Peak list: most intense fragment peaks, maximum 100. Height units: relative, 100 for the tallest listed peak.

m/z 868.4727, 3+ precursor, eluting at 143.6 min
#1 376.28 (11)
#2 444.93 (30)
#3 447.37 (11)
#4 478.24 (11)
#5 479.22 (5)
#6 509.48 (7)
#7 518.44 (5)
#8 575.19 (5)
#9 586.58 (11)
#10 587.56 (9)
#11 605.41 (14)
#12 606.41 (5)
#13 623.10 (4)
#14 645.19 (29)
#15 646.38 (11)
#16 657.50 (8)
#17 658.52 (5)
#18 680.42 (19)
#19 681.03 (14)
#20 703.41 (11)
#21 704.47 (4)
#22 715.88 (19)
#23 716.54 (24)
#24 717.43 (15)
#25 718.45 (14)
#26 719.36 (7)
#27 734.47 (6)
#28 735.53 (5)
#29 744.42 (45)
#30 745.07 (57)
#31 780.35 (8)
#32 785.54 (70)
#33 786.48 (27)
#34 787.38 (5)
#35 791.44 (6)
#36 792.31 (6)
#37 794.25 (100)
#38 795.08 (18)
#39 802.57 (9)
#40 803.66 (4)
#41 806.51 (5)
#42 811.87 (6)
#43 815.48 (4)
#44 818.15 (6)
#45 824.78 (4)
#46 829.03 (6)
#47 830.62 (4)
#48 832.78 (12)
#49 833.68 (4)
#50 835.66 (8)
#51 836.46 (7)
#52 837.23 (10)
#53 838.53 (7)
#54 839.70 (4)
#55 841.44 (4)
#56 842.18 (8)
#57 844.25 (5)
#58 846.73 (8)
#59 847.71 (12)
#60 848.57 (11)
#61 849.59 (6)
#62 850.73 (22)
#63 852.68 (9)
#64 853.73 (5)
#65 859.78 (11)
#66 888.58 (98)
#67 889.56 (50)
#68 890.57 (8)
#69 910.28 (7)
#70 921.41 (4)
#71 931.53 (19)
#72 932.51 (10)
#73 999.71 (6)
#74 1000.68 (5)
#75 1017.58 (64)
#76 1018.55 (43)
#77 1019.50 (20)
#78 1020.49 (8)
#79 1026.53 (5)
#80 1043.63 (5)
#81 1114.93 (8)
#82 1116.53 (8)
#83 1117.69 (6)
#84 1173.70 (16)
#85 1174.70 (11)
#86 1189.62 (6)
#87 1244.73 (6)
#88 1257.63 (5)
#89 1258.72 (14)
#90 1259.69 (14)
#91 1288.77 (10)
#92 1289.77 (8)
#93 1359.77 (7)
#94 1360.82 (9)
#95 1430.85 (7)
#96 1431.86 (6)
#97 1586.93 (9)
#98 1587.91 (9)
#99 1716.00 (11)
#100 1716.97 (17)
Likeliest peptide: (+229.16)-SVQLQPGSYVAAGVEPGESAAK(+229.16) [0.99]
Modifications: a TMT 6/10/11-plex tag on the N-terminus and a TMT 6/10/11-plex tag on K22
Mass error: -1.7 ppm
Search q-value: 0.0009
Taxon: Mus musculus
Neutral mass: 2602.396 Da
Residues the ladder does not order: S1-L4, P6-S8
What each peak is:
- y1, 376.28
- y7++, 444.93
- y2, 447.37
- y8++, 509.48
- y3, 518.44
- y4, 605.41
- y4 isotope, 606.41
- y11++, 623.10
- b4, 657.50
- b11++, 680.42
- b12++, 715.88
- y5, 734.47
- b13++, 744.42
- b5, 785.54
- b5 isotope, 786.48
- y6, 791.44
- b14++, 794.25
- y16-H2O++, 852.68
- y7, 888.58
- y7 isotope, 889.56
- y8, 1017.58
- y8 isotope, 1018.55
- b8, 1026.53
- b19++, 1043.63
- b21++, 1114.93
- y9, 1116.53
- y9 isotope, 1117.69
- y10, 1173.70
- y10 isotope, 1174.70
- b9, 1189.62
- y11, 1244.73
- b10, 1288.77
- b10 isotope, 1289.77
- b11, 1359.77
- b12, 1430.85
- b12 isotope, 1431.86
- b14, 1586.93
- b14 isotope, 1587.91
- b15, 1716.00

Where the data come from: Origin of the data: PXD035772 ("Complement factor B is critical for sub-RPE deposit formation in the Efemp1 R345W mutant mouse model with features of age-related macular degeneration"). Taxon: Mus musculus. Digestion of the proteins employed trypsin. MS/MS on Orbitrap Fusion Lumos, fragmentation by CID. Expect fragment mass errors of up to 0.5 m/z.